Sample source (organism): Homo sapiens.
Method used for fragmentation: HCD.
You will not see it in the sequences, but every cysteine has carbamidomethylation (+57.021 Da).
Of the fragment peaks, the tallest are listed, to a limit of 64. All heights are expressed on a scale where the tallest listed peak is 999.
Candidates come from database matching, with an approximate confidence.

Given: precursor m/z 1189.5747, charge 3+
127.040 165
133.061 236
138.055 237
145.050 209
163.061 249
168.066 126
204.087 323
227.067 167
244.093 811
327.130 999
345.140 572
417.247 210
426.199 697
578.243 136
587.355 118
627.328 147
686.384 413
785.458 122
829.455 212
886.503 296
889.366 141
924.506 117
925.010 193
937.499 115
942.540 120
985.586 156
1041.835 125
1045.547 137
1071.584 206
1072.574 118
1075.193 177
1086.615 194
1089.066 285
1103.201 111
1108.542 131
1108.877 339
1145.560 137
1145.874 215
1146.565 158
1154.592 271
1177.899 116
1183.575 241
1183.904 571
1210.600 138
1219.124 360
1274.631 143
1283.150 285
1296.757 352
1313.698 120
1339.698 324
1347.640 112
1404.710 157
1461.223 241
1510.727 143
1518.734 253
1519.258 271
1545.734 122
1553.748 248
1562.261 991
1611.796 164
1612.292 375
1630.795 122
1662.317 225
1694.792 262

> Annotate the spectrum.
417.247 (y4) | 587.355 (y6) | 829.455 (y8) | 942.540 (y9) | 1071.584 (y10) | 924.506 (y17(2+)) | 1045.547 (y19(2+)) | 1089.066 (y20(2+)) | 1154.592 (y21(2+)) | 1219.124 (y22(2+)) | 1283.150 (y23(2+)) | 1339.698 (y24(2+)) | 1461.223 (y26(2+)) | 1518.734 (y27(2+)) | 1562.261 (y28(2+)) | 1611.796 (y29(2+)) | 1662.317 (y30(2+)) | 1108.542 (y30(3+)) | 244.093 (b2) | 345.140 (b3) | 889.366 (b8) | 1210.600 (y22-17(2+)) | 1274.631 (y23-17(2+)) | 1553.748 (y28-17(2+)) | 227.067 (b2-17) | 327.130 (b3-18) | 426.199 (b4-18) | 1183.575 (precursor-18(3+)) | 1183.904 (precursor-17(3+)) | 925.010 (y17(2+) 13C) | 1108.877 (y30(3+) 13C) | 1612.292 (y29(2+) 13C)

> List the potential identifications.
DQTVSDNELQEMSNQGSKYVNKEIQNAVNGVK
Chance of being right: 0.99
Other possibilities: -